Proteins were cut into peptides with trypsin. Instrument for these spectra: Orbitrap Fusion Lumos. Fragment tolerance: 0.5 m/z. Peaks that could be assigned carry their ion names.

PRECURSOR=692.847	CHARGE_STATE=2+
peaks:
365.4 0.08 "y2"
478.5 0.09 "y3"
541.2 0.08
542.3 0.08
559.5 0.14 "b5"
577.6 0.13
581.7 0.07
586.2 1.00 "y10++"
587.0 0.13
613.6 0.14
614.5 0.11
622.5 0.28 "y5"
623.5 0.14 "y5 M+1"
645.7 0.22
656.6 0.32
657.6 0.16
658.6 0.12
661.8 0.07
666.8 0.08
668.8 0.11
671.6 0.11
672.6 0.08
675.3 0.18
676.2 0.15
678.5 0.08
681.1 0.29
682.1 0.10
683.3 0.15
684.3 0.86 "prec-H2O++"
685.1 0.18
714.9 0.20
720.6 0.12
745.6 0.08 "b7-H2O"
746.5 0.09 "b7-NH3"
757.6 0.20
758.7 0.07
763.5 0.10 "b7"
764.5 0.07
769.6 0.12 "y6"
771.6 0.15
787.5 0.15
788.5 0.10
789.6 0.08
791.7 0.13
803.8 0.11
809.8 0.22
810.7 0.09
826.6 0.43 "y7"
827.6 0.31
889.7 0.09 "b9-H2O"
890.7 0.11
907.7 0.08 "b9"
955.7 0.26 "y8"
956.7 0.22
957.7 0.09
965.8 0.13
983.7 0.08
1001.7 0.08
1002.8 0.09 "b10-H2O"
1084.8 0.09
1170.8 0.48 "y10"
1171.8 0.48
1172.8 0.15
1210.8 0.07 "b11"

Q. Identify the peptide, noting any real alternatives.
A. TISQEGFGSLW[Trp->Kynurenin]R - highly likely